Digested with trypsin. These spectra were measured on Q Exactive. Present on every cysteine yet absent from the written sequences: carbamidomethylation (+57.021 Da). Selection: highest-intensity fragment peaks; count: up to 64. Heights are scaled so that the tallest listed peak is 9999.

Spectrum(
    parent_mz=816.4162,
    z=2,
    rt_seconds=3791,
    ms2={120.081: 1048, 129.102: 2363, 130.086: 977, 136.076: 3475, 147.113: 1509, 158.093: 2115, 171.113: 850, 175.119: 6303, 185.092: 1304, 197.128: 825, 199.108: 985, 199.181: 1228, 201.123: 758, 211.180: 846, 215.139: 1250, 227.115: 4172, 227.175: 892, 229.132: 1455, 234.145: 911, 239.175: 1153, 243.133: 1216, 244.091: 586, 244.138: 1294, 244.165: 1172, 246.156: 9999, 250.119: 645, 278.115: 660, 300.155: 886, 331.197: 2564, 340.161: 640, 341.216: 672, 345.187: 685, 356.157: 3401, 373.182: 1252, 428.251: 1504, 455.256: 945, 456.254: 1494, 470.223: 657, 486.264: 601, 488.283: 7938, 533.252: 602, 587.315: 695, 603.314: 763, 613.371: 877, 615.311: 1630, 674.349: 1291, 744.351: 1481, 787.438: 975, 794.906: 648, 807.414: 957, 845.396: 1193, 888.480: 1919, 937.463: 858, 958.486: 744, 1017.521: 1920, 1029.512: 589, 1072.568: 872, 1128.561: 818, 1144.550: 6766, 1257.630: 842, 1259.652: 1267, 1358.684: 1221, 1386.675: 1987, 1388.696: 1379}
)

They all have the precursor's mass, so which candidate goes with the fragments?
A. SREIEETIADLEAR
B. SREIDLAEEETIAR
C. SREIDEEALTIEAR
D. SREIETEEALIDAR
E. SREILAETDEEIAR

A
Match counts for b and y ions: 21 for A, 8 for B, 11 for C, 12 for D and 10 for E.

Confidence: 99%
Fragment annotation: 158.09 -> y1-NH3, 175.12 -> y1, 197.13 -> internal TI-H2O, 215.14 -> internal TI, 227.12 -> b2-NH3, 229.13 -> y2-NH3, 243.13 -> internal EI, 244.14 -> b2, 246.16 -> y2, 300.16 -> internal IAD, 345.19 -> a3, 356.16 -> b3-NH3, 373.18 -> b3, 486.26 -> b4, 488.28 -> y4, 587.32 -> a5, 603.31 -> y5, 615.31 -> b5, 674.35 -> y6, 744.35 -> b6, 787.44 -> y7, 807.41 -> prec-H2O^2+, 845.40 -> b7, 888.48 -> y8, 958.49 -> b8, 1017.52 -> y9, 1029.51 -> b9, 1128.56 -> y10-H2O, 1144.55 -> b10, 1257.63 -> b11, 1259.65 -> y11, 1358.68 -> a12, 1386.68 -> b12, 1388.70 -> y12